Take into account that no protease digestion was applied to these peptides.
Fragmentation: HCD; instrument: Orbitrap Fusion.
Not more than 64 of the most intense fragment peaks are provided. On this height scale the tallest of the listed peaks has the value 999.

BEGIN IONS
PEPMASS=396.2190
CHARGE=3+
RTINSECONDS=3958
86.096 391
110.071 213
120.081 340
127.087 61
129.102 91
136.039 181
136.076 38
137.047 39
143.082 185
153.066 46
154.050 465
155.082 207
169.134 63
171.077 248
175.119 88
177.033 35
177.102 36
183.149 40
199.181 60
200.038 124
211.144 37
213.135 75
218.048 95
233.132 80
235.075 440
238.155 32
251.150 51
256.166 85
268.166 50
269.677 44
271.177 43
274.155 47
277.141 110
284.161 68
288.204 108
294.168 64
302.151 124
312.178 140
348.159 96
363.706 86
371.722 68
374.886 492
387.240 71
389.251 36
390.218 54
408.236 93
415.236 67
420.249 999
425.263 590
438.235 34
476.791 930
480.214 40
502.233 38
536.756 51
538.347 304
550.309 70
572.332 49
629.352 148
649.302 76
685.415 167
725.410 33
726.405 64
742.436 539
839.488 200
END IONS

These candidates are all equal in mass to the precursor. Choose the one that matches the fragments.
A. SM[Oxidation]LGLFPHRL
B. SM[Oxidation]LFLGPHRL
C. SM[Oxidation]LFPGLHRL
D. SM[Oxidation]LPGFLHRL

SM[Oxidation]LPGFLHRL, choice D. The b and y ions that match come to 9 for A, 9 for B, 12 for C and 16 for D.

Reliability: very high
Interpreted peaks:
y_2: 288.204
y_3: 425.263
y_3^2: 213.135
y_4: 538.347
y_4^2: 269.677
y_5: 685.415
y_6: 742.436
y_6^2: 371.722
y_7: 839.488
y_7^2: 420.249
y_8^2: 476.791
y_9^2: 550.309
b_2: 235.075
b_3: 348.159
b_5: 502.233
b_6: 649.302
y_2-17: 271.177
y_3-17: 408.236
y_6-17: 725.410
b_2-64: 171.077
b_3-64: 284.161
b_5-64: 438.235
parent-64^3: 374.886
parent-18^3: 390.218
internal PG-28: 127.087
internal PG: 155.082
internal LP-28: 183.149
internal LP: 211.144
internal LH: 251.150
internal LPG: 268.166
internal HR: 294.168
internal PGF: 302.151
internal LPGF: 415.236
immonium L/I: 86.096
immonium H: 110.071
immonium F: 120.081